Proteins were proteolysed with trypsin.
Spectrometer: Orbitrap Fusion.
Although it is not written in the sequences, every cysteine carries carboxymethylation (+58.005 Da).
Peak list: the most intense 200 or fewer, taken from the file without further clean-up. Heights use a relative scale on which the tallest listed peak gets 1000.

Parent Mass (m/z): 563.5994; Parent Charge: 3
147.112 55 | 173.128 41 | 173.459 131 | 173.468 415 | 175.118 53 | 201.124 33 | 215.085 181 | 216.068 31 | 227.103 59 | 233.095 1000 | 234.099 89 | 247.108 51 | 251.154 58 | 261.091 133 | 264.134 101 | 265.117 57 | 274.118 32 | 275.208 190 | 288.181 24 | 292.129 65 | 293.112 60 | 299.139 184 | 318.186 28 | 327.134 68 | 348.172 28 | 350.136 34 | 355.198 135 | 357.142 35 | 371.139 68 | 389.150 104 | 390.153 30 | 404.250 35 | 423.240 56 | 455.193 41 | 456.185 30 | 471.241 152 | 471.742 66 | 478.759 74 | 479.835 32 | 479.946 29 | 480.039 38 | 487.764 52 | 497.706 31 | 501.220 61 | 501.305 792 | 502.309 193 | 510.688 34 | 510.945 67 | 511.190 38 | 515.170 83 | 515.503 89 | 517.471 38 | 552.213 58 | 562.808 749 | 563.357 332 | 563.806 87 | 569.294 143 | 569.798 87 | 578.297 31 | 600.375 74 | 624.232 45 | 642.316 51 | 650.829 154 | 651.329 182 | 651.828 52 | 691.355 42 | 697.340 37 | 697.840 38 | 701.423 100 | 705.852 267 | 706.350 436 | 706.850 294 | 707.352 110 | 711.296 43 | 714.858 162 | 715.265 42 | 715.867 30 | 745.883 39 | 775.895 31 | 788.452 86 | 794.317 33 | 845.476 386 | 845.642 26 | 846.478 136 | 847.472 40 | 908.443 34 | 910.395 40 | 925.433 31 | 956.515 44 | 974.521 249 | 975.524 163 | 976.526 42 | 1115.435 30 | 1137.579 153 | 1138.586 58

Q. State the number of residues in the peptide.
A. Residues: 14.

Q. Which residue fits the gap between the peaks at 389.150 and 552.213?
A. The step is 163.063; tyrosine (Y) has residue mass 163.063 and matches it.

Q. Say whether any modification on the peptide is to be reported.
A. The answer is no.

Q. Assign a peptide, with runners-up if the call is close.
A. CVQYYEGSTVPEKK - very strong

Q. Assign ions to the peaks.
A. 233.095 is a2; 501.305 is y4; 706.350 is y12-NH3 2+; 845.476 is y8; 706.850 is y12-NH3 2+ iso1; 705.852 is y12-H2O 2+; 974.521 is y9; 502.309 is y4 iso1; 275.208 is y2; 299.139 is YY-CO internal; 651.329 is y11 2+ iso1; 975.524 is y9 iso1; 714.858 is y12 2+; 650.829 is y11 2+; 1137.579 is y10; 569.294 is y10 2+; 846.478 is y8 iso1; 355.198 is PEK internal; 261.091 is b2; 707.352 is y12-NH3 2+ iso2; 389.150 is b3; 264.134 is QY-CO internal; 701.423 is y6; 234.099 is a2 iso1; 569.798 is y10 2+ iso1; 788.452 is y7; 478.759 is y9-H2O 2+; 600.375 is y5; 371.139 is b3-H2O; 327.134 is YY internal; 292.129 is QY internal; 293.112 is YE internal; 227.103 is PE internal; 1138.586 is y10 iso1; 552.213 is b4; 251.154 is y4 2+; 265.117 is YE-CO internal; 423.240 is y8 2+; 147.112 is y1; 487.764 is y9 2+; 651.828 is y11 2+ iso2; 642.316 is y11-NH3 2+; 956.515 is y9-H2O; 715.265 is b5; 976.526 is y9 iso2; 455.193 is QYY internal; 173.128 is TV-CO internal; 404.250 is y3; 350.136 is YEG internal; 201.124 is TV internal; 390.153 is b3 iso1

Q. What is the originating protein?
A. Haptoglobin (HP, Q8SPS7), residues 250 to 263; the same sequence is also encoded elsewhere (other genes: 5).

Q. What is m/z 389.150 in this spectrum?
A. That's b3 at m/z 389.150, in other words the first 3 residues (CVQ), charge 1+.